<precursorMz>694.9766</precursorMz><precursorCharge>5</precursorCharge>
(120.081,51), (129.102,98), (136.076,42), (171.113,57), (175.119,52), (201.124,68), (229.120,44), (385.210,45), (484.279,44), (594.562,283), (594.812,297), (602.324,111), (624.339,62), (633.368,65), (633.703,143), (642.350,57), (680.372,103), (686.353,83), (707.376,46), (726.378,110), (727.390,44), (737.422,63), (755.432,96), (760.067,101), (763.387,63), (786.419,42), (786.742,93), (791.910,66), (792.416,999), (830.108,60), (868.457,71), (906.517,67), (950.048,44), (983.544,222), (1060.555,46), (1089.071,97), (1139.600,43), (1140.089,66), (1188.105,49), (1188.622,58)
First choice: IGVDVGTILDIPTGPDVSREKAESDLIETFKR
ID confidence: probable
Formula: C152H252N40O52 | Theoretical neutral mass: 3469.8304 Da | Bond coverage: 13 of 31 | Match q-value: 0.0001 | Source protein: tRNA-guanine(15) transglycosylase (tgtA, Q6LZL5) | Species: Methanococcus maripaludis | Neutral mass: 3469.847 Da
Fragment assignments:
- 120.081: immonium F
- 171.113: b2
- 175.119: y1
- 201.124: int. LD-CO
- 229.120: int. LD
- 385.210: b4
- 484.279: b5
- 624.339: b7-H2O
- 642.350: b7
- 680.372: y5
- 707.376: y18+++
- 726.378: y19+++
- 737.422: b8-H2O
- 755.432: b8
- 760.067: y20+++
- 792.416: y21+++
- 830.108: y22+++
- 868.457: y23+++
- 983.544: b10
- 1060.555: y18++
- 1089.071: y19++
- 1139.600: y20++
- 1188.105: y21++

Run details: The study's record names Nitratidesulfovibrio vulgaris str. Hildenborough and Methanococcus maripaludis S2. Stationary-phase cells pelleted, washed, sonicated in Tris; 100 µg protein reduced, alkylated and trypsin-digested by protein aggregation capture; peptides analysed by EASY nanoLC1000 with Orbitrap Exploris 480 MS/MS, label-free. Experimental condition: treatment: monoculture; material: whole cells; medium: CCMA medium, anaerobic, 37 °C; time: stationary phase. Proteolytic enzyme: trypsin. The instrument in this experiment was Orbitrap Exploris 480; ions were fragmented by HCD.